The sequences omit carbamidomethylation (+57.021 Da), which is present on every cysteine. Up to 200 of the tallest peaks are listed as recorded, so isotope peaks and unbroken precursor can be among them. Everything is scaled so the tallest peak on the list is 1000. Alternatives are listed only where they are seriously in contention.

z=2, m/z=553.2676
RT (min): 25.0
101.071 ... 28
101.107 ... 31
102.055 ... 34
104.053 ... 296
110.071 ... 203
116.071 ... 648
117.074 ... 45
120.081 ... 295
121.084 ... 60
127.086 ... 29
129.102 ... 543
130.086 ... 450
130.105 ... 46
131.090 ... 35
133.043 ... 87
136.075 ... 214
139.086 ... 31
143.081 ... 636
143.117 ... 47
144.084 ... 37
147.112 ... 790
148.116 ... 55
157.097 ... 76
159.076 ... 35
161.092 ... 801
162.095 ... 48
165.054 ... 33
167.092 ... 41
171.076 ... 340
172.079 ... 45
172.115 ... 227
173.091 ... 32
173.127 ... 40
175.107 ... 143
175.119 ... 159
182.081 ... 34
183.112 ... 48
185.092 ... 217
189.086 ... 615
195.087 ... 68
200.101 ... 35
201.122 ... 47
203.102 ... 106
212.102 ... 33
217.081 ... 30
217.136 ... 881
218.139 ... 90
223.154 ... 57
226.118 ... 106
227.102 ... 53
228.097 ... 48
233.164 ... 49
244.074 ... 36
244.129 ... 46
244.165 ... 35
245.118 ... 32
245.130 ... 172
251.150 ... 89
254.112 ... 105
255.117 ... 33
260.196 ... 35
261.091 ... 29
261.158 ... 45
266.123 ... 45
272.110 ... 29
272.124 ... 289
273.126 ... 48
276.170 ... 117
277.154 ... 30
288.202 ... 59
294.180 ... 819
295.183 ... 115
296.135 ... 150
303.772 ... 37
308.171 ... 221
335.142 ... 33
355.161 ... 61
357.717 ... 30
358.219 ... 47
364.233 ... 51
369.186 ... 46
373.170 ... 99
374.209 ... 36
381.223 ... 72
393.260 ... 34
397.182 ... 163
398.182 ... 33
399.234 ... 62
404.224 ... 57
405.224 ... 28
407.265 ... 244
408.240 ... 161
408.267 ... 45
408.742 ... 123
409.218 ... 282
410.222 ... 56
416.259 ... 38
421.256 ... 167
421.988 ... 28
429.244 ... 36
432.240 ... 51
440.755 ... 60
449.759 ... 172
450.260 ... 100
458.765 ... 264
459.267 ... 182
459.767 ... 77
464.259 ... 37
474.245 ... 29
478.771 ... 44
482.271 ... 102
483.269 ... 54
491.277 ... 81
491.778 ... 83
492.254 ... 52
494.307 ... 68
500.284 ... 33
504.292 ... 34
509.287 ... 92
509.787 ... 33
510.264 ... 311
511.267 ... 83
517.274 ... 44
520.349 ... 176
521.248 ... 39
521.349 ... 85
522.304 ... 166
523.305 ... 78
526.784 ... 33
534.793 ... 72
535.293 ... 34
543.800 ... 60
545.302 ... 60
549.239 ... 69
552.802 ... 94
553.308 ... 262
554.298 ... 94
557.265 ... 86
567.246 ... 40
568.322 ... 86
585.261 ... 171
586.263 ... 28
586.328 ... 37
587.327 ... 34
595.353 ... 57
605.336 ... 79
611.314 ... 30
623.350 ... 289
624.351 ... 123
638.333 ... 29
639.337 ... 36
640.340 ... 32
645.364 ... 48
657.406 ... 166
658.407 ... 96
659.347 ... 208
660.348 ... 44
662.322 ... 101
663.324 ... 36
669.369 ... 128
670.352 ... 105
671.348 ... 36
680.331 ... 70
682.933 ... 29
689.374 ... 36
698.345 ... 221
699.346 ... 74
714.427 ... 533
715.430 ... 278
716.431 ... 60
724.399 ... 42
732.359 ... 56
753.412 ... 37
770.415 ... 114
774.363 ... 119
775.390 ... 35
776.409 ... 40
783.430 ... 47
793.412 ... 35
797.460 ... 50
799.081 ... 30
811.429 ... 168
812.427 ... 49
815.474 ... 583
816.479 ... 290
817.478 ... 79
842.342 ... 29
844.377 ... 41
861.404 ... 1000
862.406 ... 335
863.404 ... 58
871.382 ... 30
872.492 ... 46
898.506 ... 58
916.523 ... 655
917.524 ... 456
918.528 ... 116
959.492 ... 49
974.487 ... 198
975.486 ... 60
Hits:
#1 MLSDNEQLR (prob. 0.95)
Modified residues: none
Molecular formula: C44H76N14O17S
Calculated monoisotopic mass: 1104.5234 Da
Precursor error: -2.4 ppm
Explained intensity: 15%
Bond coverage: 7 of 8
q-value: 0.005
From protein: Cullin-associated NEDD8-dissociated protein 1-like isoform X1 (LOC116298808, A0A6P8I7D8)
Protein positions: 95-103
Precursor neutral mass: 1104.521 Da
Peak identities: immonium Q 101.071, immonium E 102.055, immonium M 104.053, y(1) 175.119, a(2) 217.136, a(2) isotope 218.139, b(2) 245.130, y(2) 288.202, y(3)-NH3 399.234, y(3) 416.259, y(4) 545.302, y(5) 659.347, y(5) isotope 660.348, y(7)-NH3 844.377, y(7) 861.404, y(7) isotope 862.406, y(7) 2nd isotope 863.404, y(8) 974.487, y(8) isotope 975.486

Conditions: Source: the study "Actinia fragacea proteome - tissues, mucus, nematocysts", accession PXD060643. The sample derives from Actinia fragacea. The sample: material: nematocysts; extract: SDT buffer protein extract, trypsin digest. Digestion enzyme: trypsin. These spectra were measured on Q Exactive HF.